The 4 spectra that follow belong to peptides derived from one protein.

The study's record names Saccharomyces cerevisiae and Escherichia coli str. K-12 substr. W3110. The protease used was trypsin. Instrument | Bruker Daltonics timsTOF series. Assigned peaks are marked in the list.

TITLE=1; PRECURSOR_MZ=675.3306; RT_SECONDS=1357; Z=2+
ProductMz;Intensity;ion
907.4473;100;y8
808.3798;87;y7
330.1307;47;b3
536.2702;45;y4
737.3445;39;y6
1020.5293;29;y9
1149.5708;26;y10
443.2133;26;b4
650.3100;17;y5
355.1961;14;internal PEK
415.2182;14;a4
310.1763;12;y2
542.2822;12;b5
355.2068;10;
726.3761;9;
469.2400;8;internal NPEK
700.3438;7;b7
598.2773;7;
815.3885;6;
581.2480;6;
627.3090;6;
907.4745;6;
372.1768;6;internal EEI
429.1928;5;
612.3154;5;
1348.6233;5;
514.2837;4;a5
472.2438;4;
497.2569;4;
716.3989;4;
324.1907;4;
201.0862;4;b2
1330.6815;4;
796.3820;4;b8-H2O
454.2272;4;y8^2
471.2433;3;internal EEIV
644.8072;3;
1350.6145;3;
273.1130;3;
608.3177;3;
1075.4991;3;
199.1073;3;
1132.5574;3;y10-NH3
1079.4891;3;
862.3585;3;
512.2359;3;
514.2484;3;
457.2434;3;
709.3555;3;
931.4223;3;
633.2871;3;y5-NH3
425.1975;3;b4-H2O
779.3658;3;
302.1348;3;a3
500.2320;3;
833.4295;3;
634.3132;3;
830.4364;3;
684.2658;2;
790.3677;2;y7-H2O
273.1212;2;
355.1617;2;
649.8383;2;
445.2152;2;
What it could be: {"AEEIVASNPEKY": "99%"}

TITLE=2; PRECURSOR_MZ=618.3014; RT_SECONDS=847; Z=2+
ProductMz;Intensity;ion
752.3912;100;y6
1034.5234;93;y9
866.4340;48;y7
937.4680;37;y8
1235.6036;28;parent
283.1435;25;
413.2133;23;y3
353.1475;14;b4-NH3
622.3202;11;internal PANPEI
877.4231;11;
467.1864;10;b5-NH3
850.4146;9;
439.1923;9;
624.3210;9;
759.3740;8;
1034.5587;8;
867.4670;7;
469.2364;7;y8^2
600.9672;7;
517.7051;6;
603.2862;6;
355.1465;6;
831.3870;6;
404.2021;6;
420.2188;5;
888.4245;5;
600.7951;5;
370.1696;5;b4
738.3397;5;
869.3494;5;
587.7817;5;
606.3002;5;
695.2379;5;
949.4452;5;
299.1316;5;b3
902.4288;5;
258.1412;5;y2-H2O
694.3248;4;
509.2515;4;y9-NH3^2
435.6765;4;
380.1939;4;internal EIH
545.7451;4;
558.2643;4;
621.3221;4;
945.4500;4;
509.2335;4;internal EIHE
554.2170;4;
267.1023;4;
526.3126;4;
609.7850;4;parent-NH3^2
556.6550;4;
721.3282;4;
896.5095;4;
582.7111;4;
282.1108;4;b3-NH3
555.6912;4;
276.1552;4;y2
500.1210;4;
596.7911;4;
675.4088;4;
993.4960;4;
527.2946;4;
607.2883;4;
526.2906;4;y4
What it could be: {"SNPANPEIHEK": "99%"}

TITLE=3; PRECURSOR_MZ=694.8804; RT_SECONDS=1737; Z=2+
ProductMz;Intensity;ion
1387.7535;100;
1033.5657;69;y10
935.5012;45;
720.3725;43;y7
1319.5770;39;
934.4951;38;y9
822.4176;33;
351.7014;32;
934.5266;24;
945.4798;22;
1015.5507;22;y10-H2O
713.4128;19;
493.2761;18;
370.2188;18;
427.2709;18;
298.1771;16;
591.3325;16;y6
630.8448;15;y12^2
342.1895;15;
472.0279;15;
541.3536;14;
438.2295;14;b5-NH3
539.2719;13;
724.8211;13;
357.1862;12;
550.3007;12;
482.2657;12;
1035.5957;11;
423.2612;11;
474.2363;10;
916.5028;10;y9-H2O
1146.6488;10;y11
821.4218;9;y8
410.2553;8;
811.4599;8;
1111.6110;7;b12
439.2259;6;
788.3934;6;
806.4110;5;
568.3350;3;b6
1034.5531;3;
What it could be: {"GANLVLTEGAKGMK": "99%"}

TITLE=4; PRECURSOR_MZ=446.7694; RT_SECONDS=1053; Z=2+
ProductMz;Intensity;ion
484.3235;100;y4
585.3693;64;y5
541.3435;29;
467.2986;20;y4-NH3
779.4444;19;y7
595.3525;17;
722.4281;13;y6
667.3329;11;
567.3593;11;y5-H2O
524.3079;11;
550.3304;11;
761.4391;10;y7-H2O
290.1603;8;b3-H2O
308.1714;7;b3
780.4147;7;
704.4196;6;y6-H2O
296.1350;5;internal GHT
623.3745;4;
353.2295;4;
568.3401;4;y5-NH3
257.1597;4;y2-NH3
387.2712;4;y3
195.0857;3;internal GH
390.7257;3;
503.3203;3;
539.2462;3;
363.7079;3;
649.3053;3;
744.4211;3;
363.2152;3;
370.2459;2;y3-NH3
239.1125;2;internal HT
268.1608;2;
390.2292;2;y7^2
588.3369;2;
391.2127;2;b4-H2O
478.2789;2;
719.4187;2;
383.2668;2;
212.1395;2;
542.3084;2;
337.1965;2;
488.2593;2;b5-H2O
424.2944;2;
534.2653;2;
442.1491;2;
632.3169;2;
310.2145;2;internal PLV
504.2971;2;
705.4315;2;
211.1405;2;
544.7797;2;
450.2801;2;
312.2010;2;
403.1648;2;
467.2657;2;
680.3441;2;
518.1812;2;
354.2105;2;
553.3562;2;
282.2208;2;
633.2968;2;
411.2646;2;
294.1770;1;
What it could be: {"IGHTPLVR": "99%"}

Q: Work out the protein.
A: Cysteine synthase A (cysK, P0ABK6, Escherichia coli).

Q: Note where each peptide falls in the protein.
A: IGHTPLVR (12-19), GANLVLTEGAKGMK (108-121), AEEIVASNPEKY (127-138), SNPANPEIHEK (145-155).

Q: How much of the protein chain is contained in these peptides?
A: Sequence coverage: 45/323 residues, 14%.